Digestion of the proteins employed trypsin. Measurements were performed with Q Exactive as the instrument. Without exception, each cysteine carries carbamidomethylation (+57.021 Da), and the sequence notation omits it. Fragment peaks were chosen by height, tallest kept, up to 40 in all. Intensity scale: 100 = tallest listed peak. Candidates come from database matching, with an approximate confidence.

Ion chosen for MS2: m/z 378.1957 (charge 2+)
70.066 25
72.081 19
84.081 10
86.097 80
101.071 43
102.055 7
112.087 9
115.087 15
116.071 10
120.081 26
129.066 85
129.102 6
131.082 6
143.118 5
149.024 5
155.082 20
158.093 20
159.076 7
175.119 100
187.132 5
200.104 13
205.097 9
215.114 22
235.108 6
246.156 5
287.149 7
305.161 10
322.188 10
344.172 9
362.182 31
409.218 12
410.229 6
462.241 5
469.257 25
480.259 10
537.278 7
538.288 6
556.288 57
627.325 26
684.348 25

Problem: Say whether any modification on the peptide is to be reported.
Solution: No modification to report.

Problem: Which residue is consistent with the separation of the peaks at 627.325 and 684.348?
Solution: The gap is 57.023, which matches glycine (G), residue mass 57.021.

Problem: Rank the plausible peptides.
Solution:
1. AGAAFYR, probability 0.90

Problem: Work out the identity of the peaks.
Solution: a2 101.071, imm. R-17 112.087, imm. F 120.081, b2 129.066, y1-17 158.093, y1 175.119, b3 200.104, y4 556.288, y5 627.325, y6 684.348

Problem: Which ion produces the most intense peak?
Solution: The peak at m/z 175.119 is y1: the last residue (R), charge 1+.

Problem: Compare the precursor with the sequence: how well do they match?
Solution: The deviation from the calculated m/z of 378.1954 is +0.8 ppm.

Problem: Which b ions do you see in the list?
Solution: b2 and b3.

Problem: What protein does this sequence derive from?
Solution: 1-deoxy-D-xylulose-5-phosphate synthase (dxs, Q0RNZ8), residues 14 to 20.